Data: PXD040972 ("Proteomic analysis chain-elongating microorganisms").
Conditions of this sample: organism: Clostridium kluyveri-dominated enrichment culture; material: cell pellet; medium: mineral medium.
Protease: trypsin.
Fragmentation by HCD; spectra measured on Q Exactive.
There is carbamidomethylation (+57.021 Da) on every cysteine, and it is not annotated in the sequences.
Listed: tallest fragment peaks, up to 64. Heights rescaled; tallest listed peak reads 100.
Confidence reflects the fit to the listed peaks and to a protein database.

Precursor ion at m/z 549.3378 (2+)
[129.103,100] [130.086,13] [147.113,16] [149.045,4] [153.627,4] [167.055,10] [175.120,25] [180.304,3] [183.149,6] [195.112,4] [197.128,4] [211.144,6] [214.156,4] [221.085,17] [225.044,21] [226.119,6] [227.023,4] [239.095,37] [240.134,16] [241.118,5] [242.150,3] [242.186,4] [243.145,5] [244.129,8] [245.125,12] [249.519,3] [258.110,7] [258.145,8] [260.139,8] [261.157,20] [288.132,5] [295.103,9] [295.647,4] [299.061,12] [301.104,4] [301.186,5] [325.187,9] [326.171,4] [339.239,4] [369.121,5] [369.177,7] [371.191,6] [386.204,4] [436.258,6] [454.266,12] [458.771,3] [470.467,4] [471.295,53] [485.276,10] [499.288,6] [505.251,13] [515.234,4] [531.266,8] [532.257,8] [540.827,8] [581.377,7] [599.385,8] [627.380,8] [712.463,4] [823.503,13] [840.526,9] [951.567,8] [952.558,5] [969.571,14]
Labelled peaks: 147.113 y1, 261.157 y2, 471.295 y4, 599.385 y5, 712.463 y6, 840.526 y7, 969.571 y8, 258.145 b2, 386.204 b3, 499.288 b4, 627.380 b5, 951.567 b8, 129.103 y1-H2O, 130.086 y1-NH3, 243.145 y2-H2O, 244.129 y2-NH3, 454.266 y4-NH3, 823.503 y7-NH3, 952.558 y8-NH3, 240.134 b2-H2O, 241.118 b2-NH3, 369.177 b3-NH3, 540.827 p-NH3++, 325.187 internal-PLN, 339.239 internal-IKP, 371.191 internal-EQI
Suggested sequence: KEQIKPLNK (prob. 0.99)
Modifications: none
Intensity explained: 55%
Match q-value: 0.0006
Neutral mass: 1096.661 Da